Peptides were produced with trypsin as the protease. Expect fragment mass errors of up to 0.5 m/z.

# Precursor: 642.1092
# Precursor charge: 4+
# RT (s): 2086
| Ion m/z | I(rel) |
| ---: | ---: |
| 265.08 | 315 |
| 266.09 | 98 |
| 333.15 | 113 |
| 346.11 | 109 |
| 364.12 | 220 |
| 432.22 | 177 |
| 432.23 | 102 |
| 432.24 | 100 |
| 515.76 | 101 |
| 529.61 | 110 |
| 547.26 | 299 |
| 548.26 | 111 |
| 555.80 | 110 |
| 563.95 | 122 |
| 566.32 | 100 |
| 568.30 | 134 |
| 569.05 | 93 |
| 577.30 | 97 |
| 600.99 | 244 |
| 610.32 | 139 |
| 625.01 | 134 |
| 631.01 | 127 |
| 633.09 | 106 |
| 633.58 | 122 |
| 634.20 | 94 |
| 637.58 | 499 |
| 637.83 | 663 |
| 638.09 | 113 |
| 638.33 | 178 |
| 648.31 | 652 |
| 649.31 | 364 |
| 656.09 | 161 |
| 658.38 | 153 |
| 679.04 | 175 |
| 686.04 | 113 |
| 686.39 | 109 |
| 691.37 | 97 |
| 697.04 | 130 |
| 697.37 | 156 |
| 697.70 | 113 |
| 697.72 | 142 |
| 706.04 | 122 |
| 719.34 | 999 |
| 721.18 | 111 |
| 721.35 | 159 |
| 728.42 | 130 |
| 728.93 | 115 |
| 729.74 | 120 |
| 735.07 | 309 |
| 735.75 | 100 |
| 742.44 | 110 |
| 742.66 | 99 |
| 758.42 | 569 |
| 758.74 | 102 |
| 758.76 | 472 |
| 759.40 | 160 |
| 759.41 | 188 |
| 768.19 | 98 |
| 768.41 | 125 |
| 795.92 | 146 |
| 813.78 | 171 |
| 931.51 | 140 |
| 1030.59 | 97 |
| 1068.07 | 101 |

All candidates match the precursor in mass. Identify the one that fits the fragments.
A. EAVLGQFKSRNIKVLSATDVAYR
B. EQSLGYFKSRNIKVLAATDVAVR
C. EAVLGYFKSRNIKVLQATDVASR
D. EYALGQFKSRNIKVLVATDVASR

Select D (EYALGQFKSRNIKVLVATDVASR). Matched ions (b and y): 4 for A, 1 for B, 9 for C and 15 for D.

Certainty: 99%
Fragment annotation: y7 (719.34); parent-H2O++++ (637.83); y6 (648.31); y21+++ (758.42); y6 isotope (649.31); a2 (265.08); y20+++ (735.07); y5 (547.26); b3 (364.12); y4 (432.22); y9 (931.51); b13++ (768.41); y3 (333.15); y5 isotope (548.26); b3-H2O (346.11); y10++ (515.76); b19++ (1068.07); y10 (1030.59)